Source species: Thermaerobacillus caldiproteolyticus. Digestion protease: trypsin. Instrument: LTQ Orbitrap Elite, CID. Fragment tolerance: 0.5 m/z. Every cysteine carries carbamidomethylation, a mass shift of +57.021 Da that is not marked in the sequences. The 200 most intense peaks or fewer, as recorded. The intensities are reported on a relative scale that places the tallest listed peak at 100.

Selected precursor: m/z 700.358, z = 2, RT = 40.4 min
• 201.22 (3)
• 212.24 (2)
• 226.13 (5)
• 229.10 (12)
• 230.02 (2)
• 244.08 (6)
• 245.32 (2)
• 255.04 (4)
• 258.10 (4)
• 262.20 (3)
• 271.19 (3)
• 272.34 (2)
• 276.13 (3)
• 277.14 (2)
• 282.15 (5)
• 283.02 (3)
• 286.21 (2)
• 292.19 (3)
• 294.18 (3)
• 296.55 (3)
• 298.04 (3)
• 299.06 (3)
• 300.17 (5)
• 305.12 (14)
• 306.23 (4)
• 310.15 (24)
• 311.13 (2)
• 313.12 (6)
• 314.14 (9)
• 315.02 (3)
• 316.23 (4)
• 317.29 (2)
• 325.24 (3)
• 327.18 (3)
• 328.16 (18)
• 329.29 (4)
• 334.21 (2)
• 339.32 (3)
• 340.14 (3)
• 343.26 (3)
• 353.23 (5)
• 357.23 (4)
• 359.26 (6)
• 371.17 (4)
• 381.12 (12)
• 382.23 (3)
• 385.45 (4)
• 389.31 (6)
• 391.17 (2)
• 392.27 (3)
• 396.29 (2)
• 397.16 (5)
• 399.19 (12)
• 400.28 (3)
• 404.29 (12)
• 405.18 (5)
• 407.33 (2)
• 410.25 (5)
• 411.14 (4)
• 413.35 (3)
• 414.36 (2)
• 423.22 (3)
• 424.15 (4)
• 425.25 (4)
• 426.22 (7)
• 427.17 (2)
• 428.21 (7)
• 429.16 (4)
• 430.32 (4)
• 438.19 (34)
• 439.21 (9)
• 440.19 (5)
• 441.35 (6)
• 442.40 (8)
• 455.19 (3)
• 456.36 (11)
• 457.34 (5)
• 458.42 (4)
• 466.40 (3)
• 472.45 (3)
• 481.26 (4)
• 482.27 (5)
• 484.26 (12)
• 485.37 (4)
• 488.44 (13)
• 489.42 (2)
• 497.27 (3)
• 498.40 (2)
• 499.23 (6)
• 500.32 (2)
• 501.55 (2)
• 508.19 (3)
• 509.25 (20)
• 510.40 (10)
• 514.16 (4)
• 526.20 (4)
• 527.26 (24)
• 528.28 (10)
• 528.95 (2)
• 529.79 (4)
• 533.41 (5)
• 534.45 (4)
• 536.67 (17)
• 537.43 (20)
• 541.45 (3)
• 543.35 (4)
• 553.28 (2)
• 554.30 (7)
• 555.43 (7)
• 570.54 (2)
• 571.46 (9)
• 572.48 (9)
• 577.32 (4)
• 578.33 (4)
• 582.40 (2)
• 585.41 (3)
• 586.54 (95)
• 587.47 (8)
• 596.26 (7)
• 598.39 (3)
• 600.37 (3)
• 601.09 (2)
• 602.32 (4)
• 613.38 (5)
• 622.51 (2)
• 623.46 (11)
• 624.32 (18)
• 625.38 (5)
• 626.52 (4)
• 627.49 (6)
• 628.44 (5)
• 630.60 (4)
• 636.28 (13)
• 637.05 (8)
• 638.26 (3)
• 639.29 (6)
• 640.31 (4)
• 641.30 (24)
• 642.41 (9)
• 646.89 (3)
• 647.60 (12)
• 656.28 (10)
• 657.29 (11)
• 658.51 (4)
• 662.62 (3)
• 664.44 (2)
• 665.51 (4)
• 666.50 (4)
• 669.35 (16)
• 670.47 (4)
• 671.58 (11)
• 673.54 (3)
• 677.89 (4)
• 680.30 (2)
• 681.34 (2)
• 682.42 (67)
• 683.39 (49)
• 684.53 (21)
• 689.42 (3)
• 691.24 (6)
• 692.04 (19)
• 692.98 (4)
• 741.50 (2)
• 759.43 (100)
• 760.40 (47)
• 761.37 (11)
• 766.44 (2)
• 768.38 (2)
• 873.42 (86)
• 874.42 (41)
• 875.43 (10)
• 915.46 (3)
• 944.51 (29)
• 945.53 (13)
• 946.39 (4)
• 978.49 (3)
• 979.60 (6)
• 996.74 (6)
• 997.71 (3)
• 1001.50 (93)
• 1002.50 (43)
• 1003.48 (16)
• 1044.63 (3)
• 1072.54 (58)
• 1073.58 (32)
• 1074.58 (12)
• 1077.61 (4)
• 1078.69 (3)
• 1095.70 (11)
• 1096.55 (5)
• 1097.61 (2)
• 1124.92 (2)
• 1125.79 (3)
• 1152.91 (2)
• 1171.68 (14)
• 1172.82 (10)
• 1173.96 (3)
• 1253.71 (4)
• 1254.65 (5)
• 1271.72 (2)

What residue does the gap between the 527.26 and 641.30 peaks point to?
Delta = 114.04; match: asparagine (N) (residue mass 114.04).

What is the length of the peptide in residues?
Number of residues: 14.

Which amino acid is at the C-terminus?
Lysine, written K.

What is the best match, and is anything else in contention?
#1 EVVAGANPEEVGTK (very strong, 99%)

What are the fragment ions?
229.10 b2, 300.17 a3, 305.12 y3, 310.15 b3-18, 328.16 b3, 381.12 b4-18, 382.23 b4-18+i, 399.19 b4, 400.28 b4+i, 404.29 y4, 438.19 b5-18, 439.21 b5-18+i, 456.36 b5, 457.34 b5+i, 509.25 b6-18, 527.26 b6, 528.28 b6+i, 536.67 y11^2, 586.54 y12^2, 624.32 b7-17, 625.38 b7-17+i, 641.30 b7, 642.41 b7+i, 759.43 y7, 760.40 y7+i, 873.42 y8, 874.42 y8+i, 944.51 y9, 945.53 y9+i, 978.49 b10-18, 1001.50 y10, 1002.50 y10+i, 1072.54 y11, 1073.58 y11+i, 1171.68 y12, 1172.82 y12+i

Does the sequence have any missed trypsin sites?
No, none.

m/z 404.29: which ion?
The m/z 404.29 peak is y4, meaning the last 4 residues (VGTK), charge 1+.

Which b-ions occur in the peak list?
b2, b3, b4, b5, b6 and b7.